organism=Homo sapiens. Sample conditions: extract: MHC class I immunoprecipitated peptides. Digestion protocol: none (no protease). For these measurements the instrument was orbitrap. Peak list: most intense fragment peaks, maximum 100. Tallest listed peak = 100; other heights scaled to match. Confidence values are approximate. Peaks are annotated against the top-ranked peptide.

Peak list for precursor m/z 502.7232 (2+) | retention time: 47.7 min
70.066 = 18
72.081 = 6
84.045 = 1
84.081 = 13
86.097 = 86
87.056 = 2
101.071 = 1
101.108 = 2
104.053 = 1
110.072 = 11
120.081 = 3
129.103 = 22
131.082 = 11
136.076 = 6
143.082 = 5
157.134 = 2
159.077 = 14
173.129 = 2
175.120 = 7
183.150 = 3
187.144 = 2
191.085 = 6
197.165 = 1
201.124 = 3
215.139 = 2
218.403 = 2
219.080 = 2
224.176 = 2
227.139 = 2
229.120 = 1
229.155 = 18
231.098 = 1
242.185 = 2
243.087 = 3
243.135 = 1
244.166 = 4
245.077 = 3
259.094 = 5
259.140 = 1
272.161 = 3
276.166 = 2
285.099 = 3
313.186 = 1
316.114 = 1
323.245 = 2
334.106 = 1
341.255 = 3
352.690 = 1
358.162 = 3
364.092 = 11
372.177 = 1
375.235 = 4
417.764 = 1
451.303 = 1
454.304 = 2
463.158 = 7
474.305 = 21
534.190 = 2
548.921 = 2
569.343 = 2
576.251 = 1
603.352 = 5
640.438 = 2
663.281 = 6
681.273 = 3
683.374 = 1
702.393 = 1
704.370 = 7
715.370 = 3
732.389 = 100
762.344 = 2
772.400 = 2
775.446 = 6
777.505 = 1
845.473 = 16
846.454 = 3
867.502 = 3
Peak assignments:
* 229.155 = y2
* 219.080 = b2
* 334.106 = b3
* 463.158 = b4
* 534.190 = b5
* 191.085 = a2
* 316.114 = internal-DEA
* 70.066 = Imm-P
* 84.045 = Imm-E-H2O
* 86.097 = Imm-L/I
* 87.056 = Imm-N
* 101.071 = Imm-Q
* 104.053 = Imm-M
Proposed sequence: SMDEANQPL 0.90
PTMs: none
Monoisotopic mass: 1003.4281 Da
Precursor mass error: +3.8 ppm
Backbone bonds with an ion: 5 of 8
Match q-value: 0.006
Protein match: 5,6-dihydroxyindole-2-carboxylic acid oxidase (TYRP1, P17643)
Protein positions: 506-514
Taxon: Homo sapiens
Order not shown by the fragments: S1-M2, N6-Q7, P8-L9